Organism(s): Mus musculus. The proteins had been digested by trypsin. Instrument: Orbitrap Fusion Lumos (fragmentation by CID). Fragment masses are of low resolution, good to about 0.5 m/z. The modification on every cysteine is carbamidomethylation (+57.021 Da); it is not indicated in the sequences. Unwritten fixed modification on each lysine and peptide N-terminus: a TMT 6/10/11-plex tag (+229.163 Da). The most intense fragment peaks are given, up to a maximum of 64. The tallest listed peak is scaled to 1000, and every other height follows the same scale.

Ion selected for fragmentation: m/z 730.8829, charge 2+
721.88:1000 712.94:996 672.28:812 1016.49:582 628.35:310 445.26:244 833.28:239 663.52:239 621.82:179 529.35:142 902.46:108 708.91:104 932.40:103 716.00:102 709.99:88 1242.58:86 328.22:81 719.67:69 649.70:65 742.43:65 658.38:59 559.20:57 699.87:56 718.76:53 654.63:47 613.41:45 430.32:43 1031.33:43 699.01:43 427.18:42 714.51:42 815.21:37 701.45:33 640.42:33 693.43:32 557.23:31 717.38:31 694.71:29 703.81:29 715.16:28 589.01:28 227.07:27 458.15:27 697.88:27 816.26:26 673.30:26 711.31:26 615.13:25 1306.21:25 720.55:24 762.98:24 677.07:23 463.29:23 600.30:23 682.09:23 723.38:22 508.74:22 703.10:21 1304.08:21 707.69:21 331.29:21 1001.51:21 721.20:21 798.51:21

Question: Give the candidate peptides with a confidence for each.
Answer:
  TVVVNCNPETV | near certain

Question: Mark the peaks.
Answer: {"b1": 331.29, "y4-H2O": 427.18, "b2": 430.32, "y4": 445.26, "b3": 529.35, "y5": 559.20, "a4": 600.30, "b4": 628.35, "precursor-H2O++": 721.88, "b5": 742.43, "y7-H2O": 815.21, "y7": 833.28, "b6": 902.46, "y8": 932.40, "b7": 1016.49, "b9": 1242.58}

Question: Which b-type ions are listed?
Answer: b1, b2, b3, b4, b5, b6, b7 and b9.

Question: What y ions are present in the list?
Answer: y4, y5, y7 and y8.